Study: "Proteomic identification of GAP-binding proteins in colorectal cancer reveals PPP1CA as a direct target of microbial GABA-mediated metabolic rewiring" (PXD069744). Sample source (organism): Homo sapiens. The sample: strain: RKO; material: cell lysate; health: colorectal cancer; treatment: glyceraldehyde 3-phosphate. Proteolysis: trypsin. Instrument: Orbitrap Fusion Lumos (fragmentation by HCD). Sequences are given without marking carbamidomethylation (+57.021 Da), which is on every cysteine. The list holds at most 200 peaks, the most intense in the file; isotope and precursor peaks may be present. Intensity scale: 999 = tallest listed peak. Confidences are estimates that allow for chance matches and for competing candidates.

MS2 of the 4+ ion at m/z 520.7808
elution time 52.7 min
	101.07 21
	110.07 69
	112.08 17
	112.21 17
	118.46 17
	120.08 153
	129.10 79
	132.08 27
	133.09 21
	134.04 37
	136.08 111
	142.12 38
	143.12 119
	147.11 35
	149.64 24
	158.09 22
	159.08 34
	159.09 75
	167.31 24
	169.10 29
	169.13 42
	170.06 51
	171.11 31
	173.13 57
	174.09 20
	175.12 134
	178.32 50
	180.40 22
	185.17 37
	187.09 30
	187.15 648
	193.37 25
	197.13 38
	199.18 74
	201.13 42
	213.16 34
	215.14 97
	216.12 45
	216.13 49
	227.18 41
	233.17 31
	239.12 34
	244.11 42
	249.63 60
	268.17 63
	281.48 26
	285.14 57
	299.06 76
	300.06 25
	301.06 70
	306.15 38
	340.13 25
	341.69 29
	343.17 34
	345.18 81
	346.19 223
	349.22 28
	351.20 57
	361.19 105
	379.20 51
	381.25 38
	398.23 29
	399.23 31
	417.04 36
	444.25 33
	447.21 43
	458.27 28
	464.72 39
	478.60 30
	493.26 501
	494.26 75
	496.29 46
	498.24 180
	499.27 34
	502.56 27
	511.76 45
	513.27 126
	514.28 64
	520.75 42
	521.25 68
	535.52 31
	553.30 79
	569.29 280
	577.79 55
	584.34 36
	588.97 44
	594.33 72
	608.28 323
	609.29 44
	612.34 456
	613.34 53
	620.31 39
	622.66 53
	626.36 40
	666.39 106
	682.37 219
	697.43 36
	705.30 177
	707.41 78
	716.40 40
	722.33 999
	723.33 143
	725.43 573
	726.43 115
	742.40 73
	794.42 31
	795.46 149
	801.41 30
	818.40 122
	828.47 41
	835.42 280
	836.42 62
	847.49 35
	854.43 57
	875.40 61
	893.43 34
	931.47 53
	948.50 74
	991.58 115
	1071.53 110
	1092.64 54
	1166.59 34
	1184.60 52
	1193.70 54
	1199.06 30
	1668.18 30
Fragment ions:
* 175.12 = y1
* 361.19 = y3
* 498.24 = y4
* 249.63 = y4^2
* 569.29 = y5
* 285.14 = y5^2
* 682.37 = y6
* 341.69 = y6^2
* 795.46 = y7
* 398.23 = y7^2
* 991.58 = y9
* 496.29 = y9^2
* 444.25 = y12^3
* 716.40 = y13^2
* 588.97 = y16^3
* 622.66 = y17^3
* 215.14 = b2
* 158.09 = y1-NH3
* 197.13 = b2-H2O
* 1071.53 = b10-H2O
* 187.15 = a2
* 306.15 = int TGF
* 399.23 = int TTPV
* 110.07 = H immonium
* 120.08 = F immonium
Top candidate: TITGFQ[Deamidated]THTTPVLLAHGER
Confidence: 0.85
Other candidates: TITGFQTHTTPVLLAHGER isolated at M+1 (0.05)
Chemical formula: C92H146N26O29
Theoretical neutral mass: 2079.0749 Da
Error: +9.2 ppm
Intensity explained: 26%
Bonds covered: 11 of 18
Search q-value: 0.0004
From protein: 26S proteasome non-ATPase regulatory subunit 2 (PSMD2, Q13200)
Neutral mass: 2079.094 Da